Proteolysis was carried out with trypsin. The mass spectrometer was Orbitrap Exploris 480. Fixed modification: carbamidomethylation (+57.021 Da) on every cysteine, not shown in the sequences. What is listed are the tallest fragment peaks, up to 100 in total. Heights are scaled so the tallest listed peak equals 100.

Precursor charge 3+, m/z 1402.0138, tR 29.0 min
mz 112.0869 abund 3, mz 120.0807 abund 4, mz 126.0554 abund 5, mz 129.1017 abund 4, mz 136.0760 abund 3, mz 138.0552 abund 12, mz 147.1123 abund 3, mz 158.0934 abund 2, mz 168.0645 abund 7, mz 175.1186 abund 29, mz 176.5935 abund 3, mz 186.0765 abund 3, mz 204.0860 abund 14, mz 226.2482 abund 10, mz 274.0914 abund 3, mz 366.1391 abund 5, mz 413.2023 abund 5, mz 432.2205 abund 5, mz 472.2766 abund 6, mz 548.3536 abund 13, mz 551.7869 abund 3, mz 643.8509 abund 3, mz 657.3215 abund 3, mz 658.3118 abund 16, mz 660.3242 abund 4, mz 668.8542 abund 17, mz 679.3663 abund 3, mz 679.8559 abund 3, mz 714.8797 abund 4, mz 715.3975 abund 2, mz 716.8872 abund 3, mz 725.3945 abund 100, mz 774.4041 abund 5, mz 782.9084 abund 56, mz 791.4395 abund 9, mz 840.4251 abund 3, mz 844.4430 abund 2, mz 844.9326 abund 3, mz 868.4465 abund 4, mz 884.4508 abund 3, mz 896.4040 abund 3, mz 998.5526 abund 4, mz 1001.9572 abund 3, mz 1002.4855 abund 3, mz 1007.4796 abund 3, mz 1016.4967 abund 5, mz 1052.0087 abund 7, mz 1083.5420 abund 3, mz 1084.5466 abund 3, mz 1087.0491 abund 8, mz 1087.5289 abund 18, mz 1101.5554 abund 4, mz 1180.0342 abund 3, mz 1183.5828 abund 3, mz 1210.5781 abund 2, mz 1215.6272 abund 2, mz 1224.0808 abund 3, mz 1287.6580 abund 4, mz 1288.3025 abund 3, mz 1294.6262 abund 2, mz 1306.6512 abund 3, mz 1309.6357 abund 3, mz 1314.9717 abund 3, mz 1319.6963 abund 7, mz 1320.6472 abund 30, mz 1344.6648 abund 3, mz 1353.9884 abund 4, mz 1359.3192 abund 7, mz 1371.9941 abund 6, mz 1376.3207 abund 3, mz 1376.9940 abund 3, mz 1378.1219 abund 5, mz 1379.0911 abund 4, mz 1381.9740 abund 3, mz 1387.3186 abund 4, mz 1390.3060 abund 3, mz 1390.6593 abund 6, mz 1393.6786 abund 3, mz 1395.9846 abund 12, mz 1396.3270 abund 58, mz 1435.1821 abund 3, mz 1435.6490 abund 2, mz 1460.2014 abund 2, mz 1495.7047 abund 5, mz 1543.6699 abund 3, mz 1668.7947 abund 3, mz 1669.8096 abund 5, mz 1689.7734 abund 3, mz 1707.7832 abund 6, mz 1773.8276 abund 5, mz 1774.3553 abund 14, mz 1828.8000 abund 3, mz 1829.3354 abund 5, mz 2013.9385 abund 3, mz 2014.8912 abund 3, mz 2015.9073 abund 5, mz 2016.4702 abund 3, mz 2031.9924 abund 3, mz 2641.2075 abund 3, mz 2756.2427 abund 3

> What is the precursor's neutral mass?
(m/z − 1.00728) × 3 = 4203.020 Da.

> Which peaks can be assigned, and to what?
175.12 → y1
548.35 → y4
791.44 → y6
1083.54 → y8
668.85 → y10(2+)
725.39 → y11(2+)
782.91 → y12(2+)
840.43 → y13(2+)
1001.96 → y15(2+)
1180.03 → y19(2+)
1668.79 → y29(2+)
1773.83 → y31(2+)
1320.65 → y35(3+)
658.31 → b6
868.45 → b8
551.79 → b10(2+)
1215.63 → b11
643.85 → b12(2+)
679.37 → b13(2+)
714.88 → b14(2+)
844.44 → b16(2+)
2031.99 → b20
1016.50 → b20(2+)
1052.01 → b21(2+)
1101.56 → b22(2+)
1378.12 → b26(2+)
158.09 → y1-17
774.40 → y6-17
1319.70 → y10-17
716.89 → y11-17(2+)
1084.55 → b10-18
1007.48 → b20-18(2+)
1395.98 → parent-18(3+)
1396.33 → parent-17(3+)
112.09 → Imm-R-17
120.08 → Imm-F
136.08 → Imm-Y

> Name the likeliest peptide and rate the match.
EDTVGRPLPHLAAAMQASGEAVYCDDIPRYENELFLR (confidence 0.99)